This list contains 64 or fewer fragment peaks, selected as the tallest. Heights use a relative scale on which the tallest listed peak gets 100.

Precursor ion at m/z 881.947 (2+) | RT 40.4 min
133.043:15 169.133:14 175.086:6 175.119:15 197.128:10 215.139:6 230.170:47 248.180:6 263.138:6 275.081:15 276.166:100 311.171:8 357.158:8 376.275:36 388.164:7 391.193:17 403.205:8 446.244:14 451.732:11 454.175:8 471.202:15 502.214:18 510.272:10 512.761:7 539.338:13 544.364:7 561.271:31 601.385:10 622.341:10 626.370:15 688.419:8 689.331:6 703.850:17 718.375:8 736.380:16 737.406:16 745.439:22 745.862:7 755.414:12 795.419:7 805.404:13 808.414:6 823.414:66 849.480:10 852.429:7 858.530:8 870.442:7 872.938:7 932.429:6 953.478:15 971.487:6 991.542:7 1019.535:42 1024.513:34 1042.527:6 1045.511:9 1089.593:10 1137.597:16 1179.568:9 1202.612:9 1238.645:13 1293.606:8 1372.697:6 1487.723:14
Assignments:
- y1+ +R, 175.119
- y2+ +T, 276.166
- y3+ +D, 391.193
- y6+ +IVD, 718.375
- y10+, 1202.612
- b2+ +[+229.1629]-TD, 446.244
- b3+ +D, 561.271
- b4+ +Q, 689.331
- b6+ +WG, 932.429
- b7+ +I, 1045.511
- b10+ +IVD, 1372.697
- b11+ +D, 1487.723
- prec-H2O++, 872.938
- cleaved tag, 230.170
Best match: [+229.1629]-TDDQWGIIVDDTR
ID confidence: near certain
Competing matches: none close
Modified residues: a TMT 6/10/11-plex tag on the N-terminus; Formula: C73[13C]4H120N19[15N]O27; Explained intensity: 31%; Taxon: Oceanidesulfovibrio marinus; Neutral mass: 1761.879 Da; Order not shown by the fragments: T1-D2, W5-G6, I8-D10

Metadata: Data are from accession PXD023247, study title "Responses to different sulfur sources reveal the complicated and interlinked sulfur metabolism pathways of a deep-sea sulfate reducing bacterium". The sample was prepared from Oceanidesulfovibrio marinus. The protease here was trypsin. Mass spectrometer: Q Exactive Plus. Fragmentation method: HCD.